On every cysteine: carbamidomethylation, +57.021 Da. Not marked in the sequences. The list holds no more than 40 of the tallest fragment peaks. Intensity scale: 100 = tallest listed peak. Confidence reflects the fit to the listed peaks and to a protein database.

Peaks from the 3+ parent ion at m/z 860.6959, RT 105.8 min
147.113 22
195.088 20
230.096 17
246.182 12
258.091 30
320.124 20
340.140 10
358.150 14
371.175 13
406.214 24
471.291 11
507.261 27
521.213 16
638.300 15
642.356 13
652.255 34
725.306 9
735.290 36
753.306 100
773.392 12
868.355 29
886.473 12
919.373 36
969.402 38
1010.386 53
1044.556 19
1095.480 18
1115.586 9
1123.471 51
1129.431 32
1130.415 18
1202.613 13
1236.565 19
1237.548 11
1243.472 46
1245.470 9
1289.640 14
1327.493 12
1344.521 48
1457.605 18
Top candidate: HGYYMTPCILTNCTDDMTCVK (confidence 99%)
Modified residues: only the fixed ones
Calculated monoisotopic mass: 2579.0623 Da
Labelled peaks: 753.306 [b6], 1010.386 [b8], 1123.471 [b9], 1344.521 [y11], 1243.472 [y10], 969.402 [y8], 735.290 [b6-H2O], 652.255 [b5], 1129.431 [y9], 258.091 [int(PC)], 868.355 [y7], 507.261 [y4], 406.214 [y3], 147.113 [y1], 195.088 [b2], 1236.565 [b10], 1095.480 [a9], 1457.605 [y12], 230.096 [int(PC-CO)], 521.213 [b4], 638.300 [y5], 358.150 [b3], 371.175 [int(PCI)], 246.182 [y2], 1327.493 [y11-NH3], 340.140 [b3-H2O], 725.306 [a6]

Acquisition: Derived from Rattus norvegicus. Experimental condition: strain: Sprague-Dawley; material: liver; treatment: disulfiram; dose: 100 mg/kg body weight; medium: standard diet; time: 12 weeks. Proteolysis: trypsin. Peptides were fragmented with HCD and the spectra were recorded on Q Exactive.